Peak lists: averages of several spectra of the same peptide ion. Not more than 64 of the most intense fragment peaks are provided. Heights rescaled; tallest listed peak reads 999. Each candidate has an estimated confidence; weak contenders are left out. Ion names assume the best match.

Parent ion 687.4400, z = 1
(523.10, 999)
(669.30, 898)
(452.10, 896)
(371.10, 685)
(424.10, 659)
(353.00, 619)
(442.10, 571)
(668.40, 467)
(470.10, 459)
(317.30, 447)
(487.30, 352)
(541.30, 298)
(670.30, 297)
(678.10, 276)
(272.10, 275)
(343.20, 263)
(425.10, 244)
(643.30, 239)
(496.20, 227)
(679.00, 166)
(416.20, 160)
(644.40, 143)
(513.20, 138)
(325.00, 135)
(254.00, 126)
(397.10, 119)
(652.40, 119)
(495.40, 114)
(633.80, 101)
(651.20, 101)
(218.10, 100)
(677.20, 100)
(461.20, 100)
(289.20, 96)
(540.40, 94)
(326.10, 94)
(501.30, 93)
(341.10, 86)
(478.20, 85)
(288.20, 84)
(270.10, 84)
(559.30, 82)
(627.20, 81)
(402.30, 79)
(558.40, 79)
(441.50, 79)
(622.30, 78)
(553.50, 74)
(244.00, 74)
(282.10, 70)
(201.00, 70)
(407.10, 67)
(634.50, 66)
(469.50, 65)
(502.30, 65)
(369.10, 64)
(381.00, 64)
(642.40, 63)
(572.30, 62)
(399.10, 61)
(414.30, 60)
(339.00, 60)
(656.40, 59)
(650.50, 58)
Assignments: 218.10 [y2]; 317.30 [y3]; 416.20 [y4]; 487.30 [y5]; 272.10 [b3]; 371.10 [b4]; 541.30 [b6]; 452.10 [b5-H2O]; 343.20 [a4]; 442.10 [a5]; 669.30 [p-H2O]
ID: TVAVVAK
Probability: 99%
Modified residues: none | Explained intensity: 37% | Residues whose order the peaks leave open: T1-V2

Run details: The sample derives from Rattus norvegicus. Fragmentation = CID. Fragment tolerance: 0.5 m/z.